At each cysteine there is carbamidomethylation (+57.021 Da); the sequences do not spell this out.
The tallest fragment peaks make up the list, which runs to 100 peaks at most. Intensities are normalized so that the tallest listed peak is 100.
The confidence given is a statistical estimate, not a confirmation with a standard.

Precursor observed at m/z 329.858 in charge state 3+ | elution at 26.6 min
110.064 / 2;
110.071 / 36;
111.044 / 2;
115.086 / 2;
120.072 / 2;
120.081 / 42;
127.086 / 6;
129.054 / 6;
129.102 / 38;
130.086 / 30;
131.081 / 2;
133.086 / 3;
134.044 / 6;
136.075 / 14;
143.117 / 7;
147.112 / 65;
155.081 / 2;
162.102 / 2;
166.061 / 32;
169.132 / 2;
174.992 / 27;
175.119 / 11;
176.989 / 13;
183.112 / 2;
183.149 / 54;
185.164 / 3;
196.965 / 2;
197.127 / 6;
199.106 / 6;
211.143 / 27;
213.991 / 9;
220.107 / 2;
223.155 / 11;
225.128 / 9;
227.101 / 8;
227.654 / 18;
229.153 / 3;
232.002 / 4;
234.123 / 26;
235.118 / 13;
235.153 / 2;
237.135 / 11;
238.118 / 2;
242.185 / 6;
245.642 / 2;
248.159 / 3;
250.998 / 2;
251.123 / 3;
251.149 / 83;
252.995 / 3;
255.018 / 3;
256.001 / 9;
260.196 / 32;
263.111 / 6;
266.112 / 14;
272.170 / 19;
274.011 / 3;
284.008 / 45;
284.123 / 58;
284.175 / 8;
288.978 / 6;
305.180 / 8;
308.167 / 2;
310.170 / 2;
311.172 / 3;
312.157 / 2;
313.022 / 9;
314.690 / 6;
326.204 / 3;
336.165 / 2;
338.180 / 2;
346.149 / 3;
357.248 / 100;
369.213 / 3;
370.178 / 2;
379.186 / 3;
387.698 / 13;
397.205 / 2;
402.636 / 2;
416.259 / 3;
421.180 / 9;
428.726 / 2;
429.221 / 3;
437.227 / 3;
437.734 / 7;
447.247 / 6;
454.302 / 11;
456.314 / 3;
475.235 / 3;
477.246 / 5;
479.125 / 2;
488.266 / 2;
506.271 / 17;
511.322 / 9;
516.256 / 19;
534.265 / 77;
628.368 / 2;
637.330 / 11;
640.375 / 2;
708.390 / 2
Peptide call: IHPEGPPLK
Posterior probability: 99%
Close rivals: none
Modified residues: none | Formula: C46H74N12O12 | Monoisotopic mass: 986.5549 Da | Cleavages seen: 6 of 8 | Protein's organism: Homo sapiens | Precursor neutral mass: 986.552 Da | Residues whose order the peaks leave open: I1-H2, P3-E4
Peak assignments:
357.25 → y3
251.15 → b2
534.27 → b5
147.11 → y1
284.12 → internal PEG
183.15 → internal PL-CO
129.10 → y1-H2O
110.07 → imm(H)
260.20 → y2
130.09 → y1-NH3
211.14 → internal PL
516.26 → b5-H2O
227.65 → y4(2+)
506.27 → a5
266.11 → internal PEG-H2O
235.12 → internal HP
223.16 → a2
454.30 → y4
421.18 → internal HPEG
511.32 → y5
227.10 → internal PE
127.09 → internal GP-CO
199.11 → internal PE-CO
242.19 → y2-H2O
477.25 → b4
369.21 → y7(2+)
155.08 → internal GP

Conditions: The biological source of the sample is Homo sapiens. For digestion, trypsin was used. These are HCD spectra.